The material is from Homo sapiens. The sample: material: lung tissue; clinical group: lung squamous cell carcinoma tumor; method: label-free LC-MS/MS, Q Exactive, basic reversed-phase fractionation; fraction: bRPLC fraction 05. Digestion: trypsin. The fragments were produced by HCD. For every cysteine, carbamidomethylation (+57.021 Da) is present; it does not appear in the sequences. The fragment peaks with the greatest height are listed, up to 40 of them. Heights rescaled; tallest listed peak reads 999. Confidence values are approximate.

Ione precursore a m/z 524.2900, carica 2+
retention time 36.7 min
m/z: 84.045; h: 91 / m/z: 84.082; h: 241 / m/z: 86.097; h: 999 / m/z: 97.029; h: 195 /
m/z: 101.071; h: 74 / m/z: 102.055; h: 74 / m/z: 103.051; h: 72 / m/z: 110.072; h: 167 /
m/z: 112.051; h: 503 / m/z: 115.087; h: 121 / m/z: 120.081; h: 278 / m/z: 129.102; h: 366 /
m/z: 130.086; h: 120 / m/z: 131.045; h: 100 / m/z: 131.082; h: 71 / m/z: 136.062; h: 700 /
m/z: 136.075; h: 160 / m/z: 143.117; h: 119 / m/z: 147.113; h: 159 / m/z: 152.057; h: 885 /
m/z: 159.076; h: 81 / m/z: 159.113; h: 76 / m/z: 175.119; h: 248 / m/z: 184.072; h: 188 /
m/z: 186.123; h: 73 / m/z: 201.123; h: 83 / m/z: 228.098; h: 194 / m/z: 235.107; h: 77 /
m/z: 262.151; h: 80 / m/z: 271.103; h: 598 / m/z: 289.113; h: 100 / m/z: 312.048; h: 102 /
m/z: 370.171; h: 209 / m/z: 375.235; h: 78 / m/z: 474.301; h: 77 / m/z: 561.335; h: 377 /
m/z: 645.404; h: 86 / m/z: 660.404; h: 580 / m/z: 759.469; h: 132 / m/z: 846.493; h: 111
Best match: [Carbamyl]-SASVVSVISR
Confidence in the match: highly likely
Mass error: -6.3 ppm; Bond coverage: 8 of 9; From protein: Dolichyl-diphosphooligosaccharide--protein glycosyltransferase subunit DAD1 (DAD1, P61803); Protein positions: 2-11
Ion assignments: y1+ 175.119; y2+ 262.151; y3+ 375.235; y4+ 474.301; y5+ 561.335; y6+ 660.404; y7+ 759.469; b1+ 131.045; b3+ 289.113; b2-H2O+ 184.072; b3-H2O+ 271.103; b4-H2O+ 370.171; a1+ 103.051; internal AS-CO 131.082; internal AS 159.076; internal IS 201.123; immonium L/I 86.097